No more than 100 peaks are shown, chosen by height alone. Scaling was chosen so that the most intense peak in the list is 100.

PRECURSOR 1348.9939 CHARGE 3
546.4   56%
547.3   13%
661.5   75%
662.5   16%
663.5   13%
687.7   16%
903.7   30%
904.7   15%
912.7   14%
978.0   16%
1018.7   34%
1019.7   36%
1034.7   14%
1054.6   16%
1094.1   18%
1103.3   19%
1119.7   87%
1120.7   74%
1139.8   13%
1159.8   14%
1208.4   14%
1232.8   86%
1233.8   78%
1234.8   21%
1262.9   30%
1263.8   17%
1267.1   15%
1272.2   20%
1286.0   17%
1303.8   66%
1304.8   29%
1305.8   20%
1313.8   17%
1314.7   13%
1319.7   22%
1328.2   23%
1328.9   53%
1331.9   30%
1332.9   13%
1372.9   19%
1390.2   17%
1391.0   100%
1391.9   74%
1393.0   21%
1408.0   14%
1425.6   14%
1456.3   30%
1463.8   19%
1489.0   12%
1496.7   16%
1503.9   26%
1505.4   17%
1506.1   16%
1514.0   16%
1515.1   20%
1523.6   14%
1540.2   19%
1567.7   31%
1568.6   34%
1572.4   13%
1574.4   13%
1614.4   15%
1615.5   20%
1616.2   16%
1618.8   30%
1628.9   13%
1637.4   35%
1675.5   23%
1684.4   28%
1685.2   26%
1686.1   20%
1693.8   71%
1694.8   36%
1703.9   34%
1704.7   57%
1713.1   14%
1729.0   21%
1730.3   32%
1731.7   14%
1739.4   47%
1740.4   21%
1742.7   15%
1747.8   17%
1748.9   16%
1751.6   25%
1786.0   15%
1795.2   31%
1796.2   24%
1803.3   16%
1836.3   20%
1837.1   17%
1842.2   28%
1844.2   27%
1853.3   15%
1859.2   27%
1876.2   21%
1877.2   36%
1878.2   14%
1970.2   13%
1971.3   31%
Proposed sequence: ELVVQAGNTGTQDKATDLQSIQDEISALTDEIDGISNR
Assignment confidence: probable
Precursor error: -4.3 ppm
Matched intensity: 41%
Precursor neutral mass: 4043.960 Da
Fragment ions: y13 (1391.0), y10 (1119.7), y11 (1232.8), y11 isotope (1233.8), y6 (661.5), y10 isotope (1120.7), y13 isotope (1391.9), y12 (1303.8), y5 (546.4), y9 (1018.7), y29^2+ (1567.7), y8 (903.7), y12 isotope (1304.8), b18 (1842.2), y14 (1503.9), b25^2+ (1328.2), b17 (1729.0), y17 (1876.2), b28^2+ (1463.8), b13 (1313.8), y16 (1747.8), y16 isotope (1748.9), y6 isotope (662.5), y34^2+ (1803.3), y8 isotope (904.7), y23^2+ (1267.1), b9 (912.7), b19 (1970.2), b13 isotope (1314.7), y5 isotope (547.3)

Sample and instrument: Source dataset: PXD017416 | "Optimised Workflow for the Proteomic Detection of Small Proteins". Species sampled: Bacillus subtilis subsp. subtilis str. 168. The sample: strain: 168 trp+; material: cells (intracellular proteins); extract: Arg-C digest; method: LTQ Orbitrap Elite, CID. MS/MS fragmentation: CID. MS2 resolution: low (0.5 m/z tolerance).